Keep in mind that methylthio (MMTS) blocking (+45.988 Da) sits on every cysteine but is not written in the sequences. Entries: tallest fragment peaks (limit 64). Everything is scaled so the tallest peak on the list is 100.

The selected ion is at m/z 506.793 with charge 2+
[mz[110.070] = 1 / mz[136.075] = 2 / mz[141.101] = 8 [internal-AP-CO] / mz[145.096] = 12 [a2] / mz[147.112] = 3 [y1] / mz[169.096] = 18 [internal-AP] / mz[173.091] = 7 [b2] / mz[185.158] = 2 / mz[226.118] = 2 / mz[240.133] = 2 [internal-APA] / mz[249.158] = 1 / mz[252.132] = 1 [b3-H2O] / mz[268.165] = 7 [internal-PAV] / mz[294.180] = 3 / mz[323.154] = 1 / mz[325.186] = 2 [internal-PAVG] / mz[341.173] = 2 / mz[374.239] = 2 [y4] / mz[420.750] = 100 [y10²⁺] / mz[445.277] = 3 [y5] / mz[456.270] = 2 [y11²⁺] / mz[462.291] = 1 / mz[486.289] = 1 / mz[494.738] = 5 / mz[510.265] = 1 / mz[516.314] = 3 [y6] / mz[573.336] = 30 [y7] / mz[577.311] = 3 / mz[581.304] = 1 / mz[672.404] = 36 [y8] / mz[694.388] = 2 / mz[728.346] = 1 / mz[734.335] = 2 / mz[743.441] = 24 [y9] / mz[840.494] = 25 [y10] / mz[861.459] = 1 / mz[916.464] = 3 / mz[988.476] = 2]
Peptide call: TAPAVGAAGGLK [high]
Chemical formula: C44H77N13O14 | Calculated monoisotopic mass: 1011.5713 Da | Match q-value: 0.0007 | Neutral mass: 1011.571 Da | Order not shown by the fragments: G9-L11

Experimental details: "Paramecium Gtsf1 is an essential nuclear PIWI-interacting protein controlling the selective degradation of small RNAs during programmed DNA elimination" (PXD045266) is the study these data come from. The biological source of the sample is Paramecium triaurelia. The sample: strain: 51; material: whole cells; time: about 1.5 h before onset of autogamy; extract: anti-FLAG immunoprecipitation. Proteins were subjected to digestion with trypsin. What were the spectra measured on? LTQ Orbitrap Elite.